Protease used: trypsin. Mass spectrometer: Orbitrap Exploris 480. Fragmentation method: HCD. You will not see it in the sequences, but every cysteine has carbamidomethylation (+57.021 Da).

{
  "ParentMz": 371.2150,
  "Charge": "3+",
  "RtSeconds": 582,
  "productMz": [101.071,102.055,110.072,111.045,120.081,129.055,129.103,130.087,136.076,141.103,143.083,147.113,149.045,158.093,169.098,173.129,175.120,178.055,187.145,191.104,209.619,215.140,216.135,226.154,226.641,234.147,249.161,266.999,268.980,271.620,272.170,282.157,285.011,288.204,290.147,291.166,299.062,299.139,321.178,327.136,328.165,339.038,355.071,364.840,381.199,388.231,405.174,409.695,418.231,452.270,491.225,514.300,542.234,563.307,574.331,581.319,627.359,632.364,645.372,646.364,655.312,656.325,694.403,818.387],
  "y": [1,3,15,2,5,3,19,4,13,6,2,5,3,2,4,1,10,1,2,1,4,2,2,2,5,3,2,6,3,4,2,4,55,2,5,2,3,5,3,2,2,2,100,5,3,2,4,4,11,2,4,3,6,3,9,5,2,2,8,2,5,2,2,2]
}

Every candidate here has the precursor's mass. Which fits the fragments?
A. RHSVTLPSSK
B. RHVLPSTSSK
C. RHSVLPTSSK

RHSVTLPSSK, candidate A.

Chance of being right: 99%
Peak annotations: y1-H2O (129.103), imm H (110.072), y4 (418.231), y1 (147.113), b5 (581.319), y1-NH3 (130.087), y4(2+) (209.619), b5-H2O(2+) (282.157), b5-H2O (563.307), b3 (381.199), y2 (234.147), y3 (321.178), y6 (632.364), b5(2+) (291.166), b6 (694.403), y2-H2O (216.135), b3(2+) (191.104)